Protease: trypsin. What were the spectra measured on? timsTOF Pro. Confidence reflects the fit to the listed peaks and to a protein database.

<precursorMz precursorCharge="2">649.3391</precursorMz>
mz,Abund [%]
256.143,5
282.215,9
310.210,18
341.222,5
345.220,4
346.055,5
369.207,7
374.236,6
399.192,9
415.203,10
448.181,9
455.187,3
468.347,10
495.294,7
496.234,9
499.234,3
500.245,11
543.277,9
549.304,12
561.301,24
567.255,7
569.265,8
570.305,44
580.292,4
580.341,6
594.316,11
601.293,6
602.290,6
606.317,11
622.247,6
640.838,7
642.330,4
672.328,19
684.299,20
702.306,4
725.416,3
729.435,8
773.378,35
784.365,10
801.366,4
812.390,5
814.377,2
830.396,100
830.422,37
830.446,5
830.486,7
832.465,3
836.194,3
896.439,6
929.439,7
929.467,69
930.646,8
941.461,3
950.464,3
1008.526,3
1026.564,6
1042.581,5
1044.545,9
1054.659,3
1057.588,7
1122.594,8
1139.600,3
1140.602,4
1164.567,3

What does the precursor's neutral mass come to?
The value is 1296.664 Da, the product of (m/z − 1.00728) and 2.

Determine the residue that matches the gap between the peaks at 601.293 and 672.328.
The distance between the peaks is 71.035, which fits the residue mass of alanine (A), 71.037.

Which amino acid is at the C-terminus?
Lysine, K.

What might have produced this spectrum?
{"SAPLVGTATTHDK": "very strong"}

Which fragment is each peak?
830.396 (y8); 929.467 (y9); 570.305 (y11(2+)); 773.378 (y7); 561.301 (y11-H2O(2+)); 672.328 (y6); 310.210 (int. PLV); 500.245 (y4); 369.207 (b4); 601.293 (y5); 812.390 (y8-H2O); 1140.602 (y11 13C); 455.187 (int. TTHD); 1139.600 (y11)

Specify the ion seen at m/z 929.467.
The peak at m/z 929.467 is y9: the last 9 residues (VGTATTHDK), charge 1+.

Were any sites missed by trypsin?
Count: 0.

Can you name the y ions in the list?
y4, y5, y6, y7, y8, y9 and y11.

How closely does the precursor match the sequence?
Compared with the calculated m/z (649.3410), the error amounts to -2.9 ppm.